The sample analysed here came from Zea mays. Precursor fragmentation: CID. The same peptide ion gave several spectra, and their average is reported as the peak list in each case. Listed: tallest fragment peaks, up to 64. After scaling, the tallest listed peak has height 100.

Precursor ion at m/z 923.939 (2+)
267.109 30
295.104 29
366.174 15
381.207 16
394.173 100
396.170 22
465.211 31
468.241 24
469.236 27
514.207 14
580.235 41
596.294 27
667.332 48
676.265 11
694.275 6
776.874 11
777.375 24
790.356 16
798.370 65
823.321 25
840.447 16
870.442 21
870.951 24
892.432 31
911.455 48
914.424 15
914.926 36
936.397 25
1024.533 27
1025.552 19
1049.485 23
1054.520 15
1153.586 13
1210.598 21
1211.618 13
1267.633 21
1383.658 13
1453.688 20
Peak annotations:
- y3 +YAK, 381.21
- y4 +S, 468.24
- y5 +Q, 596.29
- y6 +A, 667.33
- y7 +M, 798.37
- y8 +L, 911.46
- y9 +L, 1024.53
- y10 +E, 1153.59
- y11 +G, 1210.60
- y12 +G, 1267.63
- y14 +AD, 1453.69
- y15²⁺ +V, 776.87
- b2 +M[+15.9949]F, 295.10
- b3 +V, 394.17
- b4 +A, 465.21
- b5 +D, 580.24
- b7 +GG, 694.28
- b8 +E, 823.32
- b9 +L, 936.40
- b10 +L, 1049.49
- b7-H2O, 676.27
- a2, 267.11
- a3, 366.17
- parent-H2O²⁺, 914.93
- y9 iso1, 1025.55
- y11 iso1, 1211.62
Ranked matches:
  M[+15.9949]FVADGGELLMAQSYAK, 0.99
Chemical formula: C81H127N19O26S2
Theoretical neutral mass: 1845.8641 Da
Cleavages seen: 13 of 16